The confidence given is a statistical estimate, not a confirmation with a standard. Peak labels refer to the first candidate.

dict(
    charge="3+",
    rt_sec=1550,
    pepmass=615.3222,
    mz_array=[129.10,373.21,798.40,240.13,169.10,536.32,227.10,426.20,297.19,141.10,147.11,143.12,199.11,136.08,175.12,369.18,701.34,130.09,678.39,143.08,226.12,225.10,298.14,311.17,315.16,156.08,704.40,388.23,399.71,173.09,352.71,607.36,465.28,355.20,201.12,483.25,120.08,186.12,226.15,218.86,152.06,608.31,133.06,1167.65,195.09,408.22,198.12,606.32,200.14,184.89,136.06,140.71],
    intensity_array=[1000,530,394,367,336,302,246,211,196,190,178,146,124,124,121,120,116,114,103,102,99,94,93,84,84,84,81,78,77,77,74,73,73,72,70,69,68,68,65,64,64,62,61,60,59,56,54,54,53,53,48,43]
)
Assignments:
y1 +K: 147.11
y3 +PE: 373.21
y6 +EAQ: 701.34
y7 +P: 798.40
y7^2: 399.71
b2 +AA: 143.08
b3 +P: 240.13
b4 +A: 311.17
b6 +KP: 536.32
b7 +A: 607.36
b8 +A: 678.39
b9^2 +P: 388.23
y1-H2O: 129.10
y1-NH3: 130.09
y3-H2O: 355.20
y4-H2O: 483.25
internal PAK: 297.19
internal AEP: 298.14
internal PAAE: 369.18
internal PAAPA: 408.22
internal PEAQ: 426.20
internal PAKPA: 465.28
Putative peptide: AAPAKPAAPAAEPEAQPEK, very high, 99%
Modified residues: none
Elemental formula: C81H130N22O27
Theoretical neutral mass: 1842.9476 Da
Protein: Elongation factor 1-gamma 1 (ALT_0895, A0AAN5YPZ5)
Residues: 230-248
Precursor neutral mass: 1842.945 Da

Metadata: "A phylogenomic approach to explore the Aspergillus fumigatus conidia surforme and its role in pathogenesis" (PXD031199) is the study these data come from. Recorded for this sample: material: conidial surface peptides (trypsin shaving); medium: potato dextrose agar. Protease used: trypsin. The mass spectrometer used for acquisition was Q Exactive HF.